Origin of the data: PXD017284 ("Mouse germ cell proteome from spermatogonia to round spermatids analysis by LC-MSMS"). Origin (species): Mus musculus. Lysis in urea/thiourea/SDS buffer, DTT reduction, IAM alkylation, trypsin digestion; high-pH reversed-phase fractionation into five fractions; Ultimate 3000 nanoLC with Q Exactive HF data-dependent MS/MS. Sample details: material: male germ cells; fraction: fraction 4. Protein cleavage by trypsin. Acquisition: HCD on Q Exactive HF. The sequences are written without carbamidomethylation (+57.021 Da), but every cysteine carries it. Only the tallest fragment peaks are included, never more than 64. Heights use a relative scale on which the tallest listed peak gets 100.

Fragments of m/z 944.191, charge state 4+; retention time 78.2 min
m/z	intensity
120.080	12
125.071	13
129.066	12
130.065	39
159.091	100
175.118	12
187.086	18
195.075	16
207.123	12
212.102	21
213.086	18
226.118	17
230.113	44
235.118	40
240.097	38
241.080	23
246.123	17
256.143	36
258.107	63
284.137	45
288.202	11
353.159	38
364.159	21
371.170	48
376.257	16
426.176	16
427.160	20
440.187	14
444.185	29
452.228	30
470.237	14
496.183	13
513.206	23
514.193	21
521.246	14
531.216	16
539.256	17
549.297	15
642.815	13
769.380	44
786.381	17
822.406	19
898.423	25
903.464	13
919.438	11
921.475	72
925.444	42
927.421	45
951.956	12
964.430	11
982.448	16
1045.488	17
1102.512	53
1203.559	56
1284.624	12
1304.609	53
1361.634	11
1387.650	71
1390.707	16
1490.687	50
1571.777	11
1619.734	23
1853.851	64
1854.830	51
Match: QEWSPWSVPQTGHSTLVPHEWTTGFEGYSLSSR (90%)
Modified residues: none | Calculated monoisotopic mass: 3772.7546 Da | Explained intensity: 71% | Cleavages seen: 15 of 32 | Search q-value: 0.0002 | Source protein: Cytokine receptor-like factor 3 (Crlf3, Q9Z2L7) | Observed mass: 3772.735 Da
Identified fragments:
120.080 Imm-F
159.091 Imm-W
175.118 y1
207.123 internal PH-CO
226.118 internal PQ
230.113 a2
235.118 internal PH
240.097 b2-H2O
241.080 b2-NH3
256.143 internal PW-CO
258.107 b2
284.137 internal PW
353.159 internal WSP-H2O
364.159 internal PHE
371.170 internal WSP
426.176 b3-H2O
427.160 b3-NH3
444.185 b3
470.237 internal PWSV
513.206 b4-H2O
514.193 b4-NH3
521.246 internal PQTGH
531.216 b4
549.297 y5
769.380 y7
898.423 y8
925.444 y25(3+)
927.421 y16(2+)
951.956 b17-H2O(2+)
1045.488 y9
1102.512 y10
1203.559 y11
1304.609 y12
1387.650 y25(2+)
1490.687 y13
1619.734 y14
1853.851 y16